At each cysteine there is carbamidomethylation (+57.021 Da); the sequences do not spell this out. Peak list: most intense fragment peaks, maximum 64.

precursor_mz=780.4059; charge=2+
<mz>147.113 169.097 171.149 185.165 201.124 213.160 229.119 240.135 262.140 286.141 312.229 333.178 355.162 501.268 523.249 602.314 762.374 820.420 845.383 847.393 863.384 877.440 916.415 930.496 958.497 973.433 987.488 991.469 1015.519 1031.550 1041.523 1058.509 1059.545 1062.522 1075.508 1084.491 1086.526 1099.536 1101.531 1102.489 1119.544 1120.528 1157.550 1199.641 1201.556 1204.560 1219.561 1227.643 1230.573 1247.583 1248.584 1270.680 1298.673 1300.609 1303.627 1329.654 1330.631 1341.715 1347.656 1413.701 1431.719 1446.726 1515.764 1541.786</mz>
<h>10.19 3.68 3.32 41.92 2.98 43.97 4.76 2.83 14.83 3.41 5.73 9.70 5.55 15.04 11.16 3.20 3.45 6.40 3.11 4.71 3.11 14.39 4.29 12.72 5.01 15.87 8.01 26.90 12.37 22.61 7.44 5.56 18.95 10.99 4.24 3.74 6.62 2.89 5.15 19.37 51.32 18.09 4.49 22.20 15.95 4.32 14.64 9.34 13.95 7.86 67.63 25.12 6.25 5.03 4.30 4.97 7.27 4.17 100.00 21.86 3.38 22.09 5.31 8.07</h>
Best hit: no confident match
Precursor neutral mass: 1558.797 Da

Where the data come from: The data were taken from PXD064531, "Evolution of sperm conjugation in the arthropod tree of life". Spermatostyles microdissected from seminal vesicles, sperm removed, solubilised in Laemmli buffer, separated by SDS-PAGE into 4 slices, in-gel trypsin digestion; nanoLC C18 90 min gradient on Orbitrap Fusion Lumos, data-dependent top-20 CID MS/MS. Recorded for this sample: organism: Cuerna striata; material: spermatostyles (pooled from several males); extract: SDS-PAGE gel slice, in-gel tryptic digest; fraction: gel slice 2. The proteins underwent trypsin digestion. Note that the instrument was Orbitrap Fusion Lumos.